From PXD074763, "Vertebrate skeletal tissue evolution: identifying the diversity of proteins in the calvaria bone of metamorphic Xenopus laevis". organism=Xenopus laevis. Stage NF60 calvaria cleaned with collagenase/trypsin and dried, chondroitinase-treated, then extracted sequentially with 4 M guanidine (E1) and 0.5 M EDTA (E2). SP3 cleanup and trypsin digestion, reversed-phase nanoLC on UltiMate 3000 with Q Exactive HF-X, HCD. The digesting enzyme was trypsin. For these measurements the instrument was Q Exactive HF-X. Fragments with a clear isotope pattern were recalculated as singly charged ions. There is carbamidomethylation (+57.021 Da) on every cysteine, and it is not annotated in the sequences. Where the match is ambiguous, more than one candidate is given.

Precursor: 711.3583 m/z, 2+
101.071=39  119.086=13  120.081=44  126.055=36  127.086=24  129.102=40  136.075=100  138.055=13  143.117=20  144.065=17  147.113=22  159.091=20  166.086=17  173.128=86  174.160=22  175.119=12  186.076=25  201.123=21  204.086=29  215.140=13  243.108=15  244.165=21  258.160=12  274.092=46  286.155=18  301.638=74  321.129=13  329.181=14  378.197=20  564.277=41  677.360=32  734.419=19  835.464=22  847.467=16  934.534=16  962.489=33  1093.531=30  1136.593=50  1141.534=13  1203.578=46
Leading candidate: SIQMDGLLWGSSK
Conf.: very strong
Elemental formula: C62H100N16O20S | Calculated mass: 1420.7021 Da | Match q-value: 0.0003 | Neutral mass: 1420.702 Da | Stretches of unproven order: S1-I2, G6-L7, G10-S12
Peak assignments:
101.07,imm(Q)
129.10,y1-H2O
147.11,y1
159.09,imm(W)
173.13,a2
201.12,b2
329.18,b3
378.20,y4
564.28,y5
677.36,y6
847.47,y8
962.49,y9
1093.53,y10
1203.58,y11-H2O